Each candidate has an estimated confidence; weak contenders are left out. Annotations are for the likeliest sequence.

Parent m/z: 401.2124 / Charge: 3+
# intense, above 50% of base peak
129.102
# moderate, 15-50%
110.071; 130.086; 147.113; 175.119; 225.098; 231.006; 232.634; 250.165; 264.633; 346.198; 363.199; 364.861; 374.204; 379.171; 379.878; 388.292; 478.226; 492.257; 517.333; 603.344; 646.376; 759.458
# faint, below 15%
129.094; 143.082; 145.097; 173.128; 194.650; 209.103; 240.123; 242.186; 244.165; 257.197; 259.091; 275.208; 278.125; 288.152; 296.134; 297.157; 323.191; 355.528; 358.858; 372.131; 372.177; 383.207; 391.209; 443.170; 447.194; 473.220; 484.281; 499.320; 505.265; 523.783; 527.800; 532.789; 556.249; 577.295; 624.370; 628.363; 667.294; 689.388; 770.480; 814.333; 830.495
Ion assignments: 147.11 = y1 +K | 275.21 = y2 +K | 388.29 = y3 +I | 194.65 = y3^2 | 517.33 = y4 +E | 646.38 = y5 +E | 759.46 = y6 +L | 830.50 = y7 +A | 484.28 = y8^2 +H | 323.19 = y8^3 | 527.80 = y9^2 +S | 372.13 = b3 +M(ox)SH | 443.17 = b4 +A | 556.25 = b5 +L | 814.33 = b7 +EE | 129.10 = y1-H2O | 130.09 = y1-NH3 | 257.20 = y2-H2O | 499.32 = y4-H2O | 250.17 = y4-H2O^2 | 628.36 = y5-H2O | 379.17 = b4-CH4SO | 492.26 = b5-CH4SO | 667.29 = b6-H2O | 379.88 = prec-CH4SO^3 | 278.13 = int(SHA-H2O) | 296.13 = int(SHA) | 372.18 = int(LEE) | 110.07 = immonium H
Candidate sequences:
1. M(ox)SHALEEIKK, 99%
PTMs: oxidation on M1 | Precursor error: -1.6 ppm | Intensity explained: 54% | Bond coverage: 9 of 9 | Protein match: KH domain-containing, RNA-binding, signal transduction-associated protein 2 (KHDRBS2, Q5VWX1) | Position in protein: 148-157 | Organism: Homo sapiens | Stretches of unproven order: none

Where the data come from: The sample analysed here came from Homo sapiens. Proteolysis was carried out with trypsin. Frag. method: HCD.